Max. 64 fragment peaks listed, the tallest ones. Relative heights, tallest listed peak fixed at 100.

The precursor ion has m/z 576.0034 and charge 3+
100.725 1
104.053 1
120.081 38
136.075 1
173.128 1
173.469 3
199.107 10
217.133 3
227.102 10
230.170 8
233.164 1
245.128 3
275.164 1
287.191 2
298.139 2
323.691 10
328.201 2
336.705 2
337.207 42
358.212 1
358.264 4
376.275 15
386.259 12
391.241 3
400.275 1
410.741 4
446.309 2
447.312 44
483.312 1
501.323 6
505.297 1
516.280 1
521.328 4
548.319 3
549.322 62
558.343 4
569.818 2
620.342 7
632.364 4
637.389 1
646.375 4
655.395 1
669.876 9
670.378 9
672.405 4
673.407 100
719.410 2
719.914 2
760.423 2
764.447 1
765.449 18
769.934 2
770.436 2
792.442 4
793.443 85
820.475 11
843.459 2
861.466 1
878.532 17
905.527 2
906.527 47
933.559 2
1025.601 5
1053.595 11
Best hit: [+229.1629]-GVYPFLFPEAK[+229.1629]
Confidence in the match: confident
Modifications: a TMT 6/10/11-plex tag on the N-terminus and a TMT 6/10/11-plex tag on K11
Elemental formula: C80[13C]8H130N14[15N]2O19
Calculated monoisotopic mass: 1724.9907 Da
Mass error: -1.4 ppm
Matched intensity: 86%
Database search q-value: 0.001
Source protein: Pyruvate kinase (CTHT_0017880, G0S2N6)
Residues: 451-461
Protein's organism: Chaetomium thermophilum
Residues whose order the peaks leave open: P8-E9
Assigned peaks: imm. F (120.081), imm. Y (136.075), int(PE-CO) (199.107), int(PF-CO) (217.133), int(PE) (227.102), intact tag (230.170), int(PF) (245.128), b1 (287.191), int(PEA) (298.139), y4-H2O^2 (328.201), y4^2 (337.207), int(PFL) (358.212), a2 (358.264), y1 (376.275), b2 (386.259), y5^2 (410.741), y2 (447.312), a3 (521.328), b3 (549.322), y3-H2O (558.343), b4 (646.375), y4-H2O (655.395), y4 (673.407), a5 (765.449), b5 (793.443), y5 (820.475), a6 (878.532), b6 (906.527), y6 (933.559), a7 (1025.601), b7 (1053.595)

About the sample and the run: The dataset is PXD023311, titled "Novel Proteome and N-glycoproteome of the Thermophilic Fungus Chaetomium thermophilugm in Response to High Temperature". The origin of the sample is Thermochaetoides thermophila. Conditions of this sample: strain: CGMCC 3.17990; material: mycelium; medium: CCM medium; time: 3 days growth; temperature: 30, 50 and 55 °C mixed in one TMT set; fraction: 2. enzyme=trypsin. Instrument used: Q Exactive Plus. Fragmentation used: HCD.